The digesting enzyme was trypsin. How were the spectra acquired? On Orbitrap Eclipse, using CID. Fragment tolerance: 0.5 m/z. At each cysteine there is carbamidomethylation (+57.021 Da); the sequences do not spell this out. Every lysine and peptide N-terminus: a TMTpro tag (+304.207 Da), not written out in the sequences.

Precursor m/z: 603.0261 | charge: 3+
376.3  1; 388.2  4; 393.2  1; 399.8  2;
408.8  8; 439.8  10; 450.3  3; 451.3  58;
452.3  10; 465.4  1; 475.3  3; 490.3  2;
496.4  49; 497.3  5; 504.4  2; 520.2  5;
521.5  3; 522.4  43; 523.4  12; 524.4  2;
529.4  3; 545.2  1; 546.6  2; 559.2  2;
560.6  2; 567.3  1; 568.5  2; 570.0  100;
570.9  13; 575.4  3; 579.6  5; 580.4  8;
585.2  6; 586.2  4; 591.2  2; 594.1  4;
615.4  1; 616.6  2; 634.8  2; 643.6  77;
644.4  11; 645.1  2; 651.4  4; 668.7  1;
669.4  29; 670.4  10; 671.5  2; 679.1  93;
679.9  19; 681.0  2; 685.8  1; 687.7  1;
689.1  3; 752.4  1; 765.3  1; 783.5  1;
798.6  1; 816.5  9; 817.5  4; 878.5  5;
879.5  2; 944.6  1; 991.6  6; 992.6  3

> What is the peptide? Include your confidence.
{"YAPELLFFAK": "confident, 99%"}

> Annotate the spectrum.
408.8: y4(2+)
439.8: b5(2+)
451.3: y1
452.3: y1 M+1
496.4: b6(2+)
504.4: y2-H2O
522.4: y2
523.4: y2 M+1
570.0: b7(2+)
643.6: b8(2+)
651.4: y3-H2O
669.4: y3
679.1: b9(2+)
816.5: y4
817.5: y4 M+1
878.5: b5
879.5: b5 M+1
991.6: b6
992.6: b6 M+1